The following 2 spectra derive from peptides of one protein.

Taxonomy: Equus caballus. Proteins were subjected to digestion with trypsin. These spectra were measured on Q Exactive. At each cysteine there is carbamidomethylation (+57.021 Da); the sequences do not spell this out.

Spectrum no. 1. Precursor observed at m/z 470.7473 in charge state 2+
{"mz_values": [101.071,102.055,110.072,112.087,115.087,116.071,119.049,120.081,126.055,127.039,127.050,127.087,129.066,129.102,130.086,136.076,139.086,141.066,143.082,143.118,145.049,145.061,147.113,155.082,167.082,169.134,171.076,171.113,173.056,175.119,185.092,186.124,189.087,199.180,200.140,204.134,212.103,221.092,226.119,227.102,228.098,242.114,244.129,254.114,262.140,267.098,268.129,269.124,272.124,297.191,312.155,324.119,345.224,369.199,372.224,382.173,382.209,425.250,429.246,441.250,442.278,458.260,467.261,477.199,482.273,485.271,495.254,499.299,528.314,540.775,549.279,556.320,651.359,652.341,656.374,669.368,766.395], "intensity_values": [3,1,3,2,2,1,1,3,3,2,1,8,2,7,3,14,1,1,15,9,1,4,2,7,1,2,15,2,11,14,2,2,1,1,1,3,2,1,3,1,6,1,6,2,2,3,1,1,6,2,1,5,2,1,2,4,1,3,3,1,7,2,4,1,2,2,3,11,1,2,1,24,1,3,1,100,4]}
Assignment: DGVP[+15.9949]GGPGIR (90%)
Peak annotations: {"112.087": "Imm-R-NH3", "127.087": "internal GP-CO", "143.082": "internal P[+15.9949]G-CO", "143.118": "internal GI-CO", "145.061": "a2", "155.082": "internal GP", "171.076": "internal P[+15.9949]G", "171.113": "internal GI", "173.056": "b2", "175.119": "y1", "212.103": "internal GGP", "228.098": "internal P[+15.9949]GG", "244.129": "a3", "254.114": "b3-H2O", "269.124": "internal GGPG", "272.124": "b3", "345.224": "y3", "382.173": "internal P[+15.9949]GGPG", "425.250": "y4-NH3", "442.278": "y4", "482.273": "y5-NH3", "495.254": "internal P[+15.9949]GGPGI", "499.299": "y5", "556.320": "y6", "652.341": "y7-NH3", "669.368": "y7"}

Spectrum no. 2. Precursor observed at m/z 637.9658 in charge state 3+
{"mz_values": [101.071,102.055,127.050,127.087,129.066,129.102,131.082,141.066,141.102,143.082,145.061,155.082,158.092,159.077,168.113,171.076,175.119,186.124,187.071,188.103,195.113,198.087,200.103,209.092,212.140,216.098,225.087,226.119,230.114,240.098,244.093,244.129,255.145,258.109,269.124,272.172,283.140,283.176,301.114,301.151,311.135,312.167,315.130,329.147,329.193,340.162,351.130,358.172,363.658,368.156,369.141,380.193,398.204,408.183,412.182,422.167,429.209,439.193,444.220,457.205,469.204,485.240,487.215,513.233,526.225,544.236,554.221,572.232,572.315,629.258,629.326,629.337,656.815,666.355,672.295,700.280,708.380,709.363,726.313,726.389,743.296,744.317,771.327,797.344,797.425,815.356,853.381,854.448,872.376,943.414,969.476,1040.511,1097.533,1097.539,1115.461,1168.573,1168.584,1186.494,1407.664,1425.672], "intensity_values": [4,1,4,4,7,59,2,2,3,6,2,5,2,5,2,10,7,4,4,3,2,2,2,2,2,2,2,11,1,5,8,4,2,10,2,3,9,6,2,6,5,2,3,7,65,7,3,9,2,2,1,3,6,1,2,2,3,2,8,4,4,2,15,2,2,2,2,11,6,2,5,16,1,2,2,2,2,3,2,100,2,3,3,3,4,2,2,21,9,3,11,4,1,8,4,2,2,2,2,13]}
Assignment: GDKGEP[+15.9949]GSAGADGAPGKDGPR (90%)
Peak annotations: {"101.071": "internal AG-CO", "102.055": "Imm-E", "127.087": "internal PG-CO", "129.066": "internal AG", "131.082": "internal SA-CO", "141.066": "internal SA-H2O", "145.061": "a2", "155.082": "internal PG", "158.092": "y1-NH3", "159.077": "internal SA", "171.076": "b4-NH3²⁺", "175.119": "y1", "186.124": "internal KG", "187.071": "internal GE", "198.087": "internal GSA-H2O", "200.103": "internal AGA", "216.098": "internal GSA", "226.119": "internal GAP", "240.098": "internal P[+15.9949]GS-H2O", "244.093": "internal GAD", "244.129": "internal DK", "255.145": "y2-NH3", "258.109": "internal P[+15.9949]GS", "272.172": "y2", "283.140": "b3-H2O", "283.176": "internal PGK", "301.114": "internal GADG", "301.151": "b3", "312.167": "y3-NH3", "315.130": "internal AGAD", "329.147": "b7²⁺", "329.193": "y3", "340.162": "b4-H2O", "358.172": "b4", "363.658": "b8-H2O²⁺", "398.204": "internal PGKD", "408.183": "b9²⁺", "444.220": "y4", "457.205": "internal P[+15.9949]GSAGA", "469.204": "b5-H2O", "485.240": "y10²⁺", "487.215": "b5", "572.315": "y5", "629.337": "y6", "656.815": "y15²⁺", "708.380": "y7-H2O", "709.363": "y7-NH3", "726.389": "y7", "744.317": "b8", "797.344": "b9-H2O", "797.425": "y8", "815.356": "b9", "854.448": "y9", "872.376": "b10", "943.414": "b11", "969.476": "y10", "1040.511": "y11", "1097.533": "y12", "1115.461": "b13", "1168.573": "y13", "1186.494": "b14", "1407.664": "y16-H2O", "1425.672": "y16"}

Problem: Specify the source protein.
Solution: Collagen type III alpha 1 chain (COL3A1, A0A9L0T3T3).

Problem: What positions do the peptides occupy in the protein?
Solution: DGVPGGPGIR (524-533), GDKGEPGSAGADGAPGKDGPR (738-758).

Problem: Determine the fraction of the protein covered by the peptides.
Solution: 31 of the 1463 residues, or 2%.